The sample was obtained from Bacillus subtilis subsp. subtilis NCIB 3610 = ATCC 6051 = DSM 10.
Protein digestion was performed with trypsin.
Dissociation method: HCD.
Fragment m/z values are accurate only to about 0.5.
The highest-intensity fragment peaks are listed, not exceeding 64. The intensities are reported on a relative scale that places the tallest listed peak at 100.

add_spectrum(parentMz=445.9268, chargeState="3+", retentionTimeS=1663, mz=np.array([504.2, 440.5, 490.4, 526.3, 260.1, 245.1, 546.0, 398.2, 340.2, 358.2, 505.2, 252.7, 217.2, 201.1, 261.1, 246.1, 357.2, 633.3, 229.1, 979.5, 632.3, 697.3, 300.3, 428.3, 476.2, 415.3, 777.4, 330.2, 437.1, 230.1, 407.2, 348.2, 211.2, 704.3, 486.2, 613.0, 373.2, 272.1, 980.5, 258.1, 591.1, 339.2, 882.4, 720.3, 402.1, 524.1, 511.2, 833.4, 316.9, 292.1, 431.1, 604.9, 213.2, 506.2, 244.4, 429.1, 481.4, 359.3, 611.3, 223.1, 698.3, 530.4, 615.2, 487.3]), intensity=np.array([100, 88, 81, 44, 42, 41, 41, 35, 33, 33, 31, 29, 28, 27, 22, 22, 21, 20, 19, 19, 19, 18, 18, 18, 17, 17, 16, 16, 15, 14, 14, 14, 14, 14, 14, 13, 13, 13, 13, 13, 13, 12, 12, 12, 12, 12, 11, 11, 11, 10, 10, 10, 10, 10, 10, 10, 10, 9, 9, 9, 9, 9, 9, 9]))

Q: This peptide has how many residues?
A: Number of residues: 11.

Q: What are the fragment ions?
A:
260.1  y2 +LK
407.2  y3 +F
504.2  y4 +P
252.7  y4 2+
632.3  y5 +K
316.9  y5 2+
398.2  y6 2+ +Y
882.4  y7 +S
979.5  y8 +P
490.4  y8 2+
357.2  b3 +KVE
704.3  b6 +PSY
486.2  y4-H2O
339.2  b3-H2O
437.1  b4-NH3
505.2  y4 isotope
980.5  y8 isotope

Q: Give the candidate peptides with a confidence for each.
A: KVEPSYKPFLK, 99%

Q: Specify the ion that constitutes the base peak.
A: m/z 504.2 is due to y4, that is, the last 4 residues (PFLK), charge 1+.